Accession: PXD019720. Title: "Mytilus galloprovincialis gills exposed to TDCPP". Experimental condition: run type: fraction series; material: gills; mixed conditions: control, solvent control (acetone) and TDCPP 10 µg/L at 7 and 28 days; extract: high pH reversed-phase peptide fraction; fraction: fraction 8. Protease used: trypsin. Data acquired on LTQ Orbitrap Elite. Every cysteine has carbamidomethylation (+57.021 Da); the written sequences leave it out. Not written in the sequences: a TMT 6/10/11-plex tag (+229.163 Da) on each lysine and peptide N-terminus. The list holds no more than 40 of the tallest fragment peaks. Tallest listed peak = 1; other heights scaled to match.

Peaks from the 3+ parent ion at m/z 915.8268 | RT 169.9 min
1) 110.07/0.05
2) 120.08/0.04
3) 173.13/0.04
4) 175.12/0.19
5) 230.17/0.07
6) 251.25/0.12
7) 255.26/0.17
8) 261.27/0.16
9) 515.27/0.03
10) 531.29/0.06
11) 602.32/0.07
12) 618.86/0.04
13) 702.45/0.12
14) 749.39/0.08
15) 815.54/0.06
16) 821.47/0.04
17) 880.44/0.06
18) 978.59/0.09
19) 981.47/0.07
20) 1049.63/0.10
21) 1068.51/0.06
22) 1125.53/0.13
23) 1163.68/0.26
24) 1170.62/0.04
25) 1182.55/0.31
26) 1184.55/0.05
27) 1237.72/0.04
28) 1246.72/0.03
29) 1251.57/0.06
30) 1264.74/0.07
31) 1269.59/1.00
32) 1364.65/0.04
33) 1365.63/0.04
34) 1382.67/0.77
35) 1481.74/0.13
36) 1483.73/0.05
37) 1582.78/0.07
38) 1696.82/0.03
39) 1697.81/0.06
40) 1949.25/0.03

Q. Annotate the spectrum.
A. y1 (175.12), y5 (531.29), y6 (602.32), y7 (749.39), y8 (880.44), y9 (981.47), y10 (1068.51), y11 (1125.53), y12 (1182.55), y13 (1269.59), y14 (1382.67), y15 (1481.74), y16 (1582.78), y17 (1696.82), b2 (702.45), b3 (815.54), b4 (978.59), b5 (1049.63), b6 (1163.68), b7 (1264.74), y13-H2O (1251.57), y14-H2O (1364.65), y14-NH3 (1365.63), b7-H2O (1246.72), F immonium (120.08), cleaved tag (230.17)

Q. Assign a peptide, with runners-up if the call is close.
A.
* KDLYANTVLSGGSTMFAGIADR [99%]

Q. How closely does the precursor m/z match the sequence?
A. The error is +0.5 ppm relative to the theoretical m/z of 915.8264.